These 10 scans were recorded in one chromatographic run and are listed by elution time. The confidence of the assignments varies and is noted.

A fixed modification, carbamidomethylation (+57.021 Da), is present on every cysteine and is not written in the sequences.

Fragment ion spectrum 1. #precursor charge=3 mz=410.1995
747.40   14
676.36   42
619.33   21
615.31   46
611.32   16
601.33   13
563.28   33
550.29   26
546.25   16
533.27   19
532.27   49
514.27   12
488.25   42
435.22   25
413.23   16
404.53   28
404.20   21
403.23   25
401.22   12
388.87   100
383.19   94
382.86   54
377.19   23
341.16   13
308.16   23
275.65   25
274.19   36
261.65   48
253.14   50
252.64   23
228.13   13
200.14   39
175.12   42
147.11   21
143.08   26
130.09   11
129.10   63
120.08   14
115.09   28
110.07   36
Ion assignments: 388.87 = p-CH4SO 3+ | 532.27 = y4 | 615.31 = y5-CH4SO | 175.12 = y1 | 274.19 = y2 | 110.07 = imm. H | 404.53 = p-NH3 3+ | 550.29 = b4 | 275.65 = b4 2+ | 403.23 = y3 | 404.20 = p-H2O 3+ | 413.23 = b3 | 514.27 = y4-H2O
Possible sequences:
- QRQHM(+15.99)EEVR - 0.99
Precursor mass error: -1.0 ppm
Bonds covered: 6 of 8
Taxon: Danio rerio
Residues whose order the peaks leave open: Q1-Q3

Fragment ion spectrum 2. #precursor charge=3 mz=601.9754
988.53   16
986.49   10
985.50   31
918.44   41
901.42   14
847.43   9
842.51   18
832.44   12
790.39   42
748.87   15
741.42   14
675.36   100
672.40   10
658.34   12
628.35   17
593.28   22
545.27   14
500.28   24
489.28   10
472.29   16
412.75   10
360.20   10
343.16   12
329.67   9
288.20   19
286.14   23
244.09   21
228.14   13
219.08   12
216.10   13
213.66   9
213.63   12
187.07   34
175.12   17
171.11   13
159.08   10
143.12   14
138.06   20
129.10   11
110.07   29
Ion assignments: 110.07 = imm. H | 175.12 = y1 | 748.87 = y13 2+ | 545.27 = y14 3+ | 143.12 = a2 | 171.11 = b2 | 489.28 = y4
Possible sequences:
- IGHSLNEAEINHVTNR - 0.90
Precursor mass error: +1.1 ppm
Bonds covered: 4 of 15
Taxon: Danio rerio
Residues whose order the peaks leave open: I1-G2, S4-H12, V13-N15

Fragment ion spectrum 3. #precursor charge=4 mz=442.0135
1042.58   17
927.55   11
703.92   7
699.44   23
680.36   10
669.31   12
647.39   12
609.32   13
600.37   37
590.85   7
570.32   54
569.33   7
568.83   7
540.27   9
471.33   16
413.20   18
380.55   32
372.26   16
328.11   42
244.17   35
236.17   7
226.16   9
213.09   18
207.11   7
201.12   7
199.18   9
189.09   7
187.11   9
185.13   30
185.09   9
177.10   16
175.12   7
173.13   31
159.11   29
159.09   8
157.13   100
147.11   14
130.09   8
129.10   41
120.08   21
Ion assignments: 129.10 = y1-H2O | 173.13 = a2 | 147.11 = y1 | 647.39 = y13 2+ | 187.11 = y2-NH3 | 130.09 = y1-NH3 | 590.85 = y12 2+ | 201.12 = b2
Possible sequences:
- SISALIIAKGVKDAHGGK - 0.90
Precursor mass error: -0.5 ppm
Bonds covered: 4 of 17
Taxon: Danio rerio
Residues whose order the peaks leave open: S1-I2, S3-L5, I7-G17

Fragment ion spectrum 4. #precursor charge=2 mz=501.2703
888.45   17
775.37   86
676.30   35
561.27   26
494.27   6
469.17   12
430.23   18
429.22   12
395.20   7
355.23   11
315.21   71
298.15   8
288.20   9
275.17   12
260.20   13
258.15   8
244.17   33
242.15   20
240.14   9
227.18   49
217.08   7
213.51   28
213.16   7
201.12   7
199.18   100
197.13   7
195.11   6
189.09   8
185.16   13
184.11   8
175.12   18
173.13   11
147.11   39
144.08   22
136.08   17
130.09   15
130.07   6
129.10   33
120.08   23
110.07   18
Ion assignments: 199.18 = a2 | 775.37 = y7 | 315.21 = y3 | 227.18 = b2 | 147.11 = y1 | 676.30 = y6 | 129.10 = y1-H2O | 561.27 = y5 | 430.23 = y4 | 888.45 = y8 | 130.09 = y1-NH3 | 185.16 = internal-LV-CO | 213.16 = internal-LV | 201.12 = y2-NH3
Possible sequences:
- LLVDMDPAK - 0.99
Precursor mass error: -0.3 ppm
Bonds covered: 7 of 8
Taxon: Danio rerio
Residues whose order the peaks leave open: P7-A8

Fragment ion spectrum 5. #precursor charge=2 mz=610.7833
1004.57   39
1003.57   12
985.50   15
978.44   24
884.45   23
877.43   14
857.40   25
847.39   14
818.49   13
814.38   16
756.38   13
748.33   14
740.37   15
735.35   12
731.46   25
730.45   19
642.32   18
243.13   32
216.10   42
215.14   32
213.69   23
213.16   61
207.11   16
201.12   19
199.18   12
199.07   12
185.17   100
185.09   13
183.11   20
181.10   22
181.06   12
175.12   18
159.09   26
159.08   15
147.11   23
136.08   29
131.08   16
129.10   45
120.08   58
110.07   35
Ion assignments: 129.10 = y1-H2O | 215.14 = a2 | 243.13 = b2 | 159.09 = imm. W | 978.44 = y8 | 147.11 = y1 | 847.39 = y7 | 748.33 = y6
Possible sequences:
- IEMVDWEGNK - 0.90
Precursor mass error: -1.9 ppm
Bonds covered: 4 of 9
Taxon: Danio rerio
Residues whose order the peaks leave open: I1-E2, D5-N9

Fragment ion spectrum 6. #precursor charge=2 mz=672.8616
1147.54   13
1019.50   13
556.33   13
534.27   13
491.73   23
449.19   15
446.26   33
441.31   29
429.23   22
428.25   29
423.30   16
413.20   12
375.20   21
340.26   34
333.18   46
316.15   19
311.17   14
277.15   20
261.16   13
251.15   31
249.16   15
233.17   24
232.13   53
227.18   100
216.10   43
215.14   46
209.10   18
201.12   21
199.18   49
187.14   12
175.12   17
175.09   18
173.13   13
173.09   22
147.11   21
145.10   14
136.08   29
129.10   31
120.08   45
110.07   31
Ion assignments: 120.08 = imm. F | 129.10 = y1-H2O | 110.07 = imm. H | 233.17 = a2 | 147.11 = y1 | 261.16 = b2 | 534.27 = y9-NH3 2+
Possible sequences:
- LFQDLLTHTEK - 0.50
- something else - 0.50

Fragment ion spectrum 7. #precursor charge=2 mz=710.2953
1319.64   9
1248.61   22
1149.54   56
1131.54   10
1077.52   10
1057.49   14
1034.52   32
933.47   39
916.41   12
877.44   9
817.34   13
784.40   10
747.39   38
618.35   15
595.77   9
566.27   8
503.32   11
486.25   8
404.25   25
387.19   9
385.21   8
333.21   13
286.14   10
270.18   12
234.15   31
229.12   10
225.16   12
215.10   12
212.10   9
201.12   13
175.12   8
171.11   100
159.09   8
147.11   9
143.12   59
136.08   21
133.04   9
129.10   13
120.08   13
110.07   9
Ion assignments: 1057.49 = y9 | 120.08 = imm. F | 784.40 = y6 | 133.04 = imm. C(cam) | 175.12 = y1
Possible sequences:
- SDCGSEFSVFER - 0.90
Precursor mass error: -0.8 ppm
Bonds covered: 3 of 11
Taxon: Danio rerio
Residues whose order the peaks leave open: S1-C3, G4-E6, F7-E11
Apparently also in the isolation window: VAVDTWEDVAVSK, charge 2, m/z 709.86; its peaks: 147.11 = y1 | 171.11 = b2 | 234.15 = y2 | 270.18 = b3 | 333.21 = y3 | 385.21 = b4 | 404.25 = y4 | 486.25 = b5 | 503.32 = y5 | 618.35 = y6 | 747.39 = y7 | 916.41 = b8 | 933.47 = y8 | 1034.52 = y9 | 1149.54 = y10 | 1248.61 = y11 | 1319.64 = y12

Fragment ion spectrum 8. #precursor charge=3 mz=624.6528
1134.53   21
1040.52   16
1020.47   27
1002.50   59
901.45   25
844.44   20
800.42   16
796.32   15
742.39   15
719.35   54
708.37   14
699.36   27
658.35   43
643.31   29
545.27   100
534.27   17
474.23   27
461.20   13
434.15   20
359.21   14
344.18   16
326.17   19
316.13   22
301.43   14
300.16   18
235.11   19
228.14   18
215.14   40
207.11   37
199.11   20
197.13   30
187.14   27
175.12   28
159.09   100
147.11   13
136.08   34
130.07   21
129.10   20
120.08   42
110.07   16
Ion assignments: 719.35 = y6 | 120.08 = imm. F | 207.11 = a2 | 175.12 = y1 | 235.11 = b2 | 534.27 = y4 | 110.07 = imm. H | 1040.52 = b9
Possible sequences:
- SFVIHVQDNLGQEVMR - 0.90
Precursor mass error: +0.3 ppm
Bonds covered: 5 of 15
Taxon: Danio rerio
Residues whose order the peaks leave open: S1-F2, V3-N9, G11-Q12, E13-M15

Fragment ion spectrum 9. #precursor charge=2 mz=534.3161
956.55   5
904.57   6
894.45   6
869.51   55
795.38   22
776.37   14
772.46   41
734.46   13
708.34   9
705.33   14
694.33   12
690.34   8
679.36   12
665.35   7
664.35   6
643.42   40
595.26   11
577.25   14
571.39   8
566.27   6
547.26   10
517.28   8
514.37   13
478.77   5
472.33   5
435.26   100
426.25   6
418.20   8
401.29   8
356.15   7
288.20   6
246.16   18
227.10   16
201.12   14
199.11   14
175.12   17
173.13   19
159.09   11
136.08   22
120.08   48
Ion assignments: 136.08 = imm. Y | 175.12 = y1 | 734.46 = y6 | 401.29 = y3 | 571.39 = y5 | 904.57 = y8 | 288.20 = y2 | 472.33 = y4
Possible sequences:
- YGIYVALIR - 0.90
Precursor mass error: +0.1 ppm
Bonds covered: 7 of 8
Taxon: Danio rerio
Residues whose order the peaks leave open: G2-I3
Apparently also in the isolation window: GHGAGGASIVTFWDAR, charge 3, m/z 534.60; its peaks: 246.16 = y2 | 547.26 = y4 | 595.26 = b8 | 694.33 = y5 | 708.34 = b9 | 795.38 = y6 | 894.45 = y7

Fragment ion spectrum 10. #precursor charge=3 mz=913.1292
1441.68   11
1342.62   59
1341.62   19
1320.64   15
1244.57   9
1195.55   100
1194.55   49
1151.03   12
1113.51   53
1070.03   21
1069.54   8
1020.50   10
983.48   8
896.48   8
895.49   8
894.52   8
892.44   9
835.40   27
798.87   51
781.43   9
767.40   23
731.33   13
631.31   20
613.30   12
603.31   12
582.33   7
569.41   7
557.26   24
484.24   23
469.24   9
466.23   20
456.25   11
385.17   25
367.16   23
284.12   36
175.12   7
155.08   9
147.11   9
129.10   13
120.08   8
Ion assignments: 1113.51 = y10 | 557.26 = y10 2+ | 731.33 = y6 | 1244.57 = y11 | 469.24 = b6-H2O | 1069.54 = y19 2+ | 582.33 = b7-H2O | 175.12 = y1
Possible sequences:
- LSTGGALPDKLQQALMPAVDHATCSR - 0.60
- something else - 0.40

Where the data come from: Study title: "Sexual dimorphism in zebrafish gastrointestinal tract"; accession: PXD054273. The sample was taken from Danio rerio. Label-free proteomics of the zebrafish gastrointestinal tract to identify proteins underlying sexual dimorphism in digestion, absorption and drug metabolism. GI tract homogenized in 1% SDS with sonication; proteins run ~2 cm into 12% SDS-PAGE, in-gel reduction, alkylation and trypsin digestion; peptides extracted with formic acid/acetonitrile; label-free LC-MS/MS on Q Exactive HF. Conditions of this sample: material: gastrointestinal tract. Protein digestion was performed with trypsin. Which instrument and fragmentation? Q Exactive HF and HCD.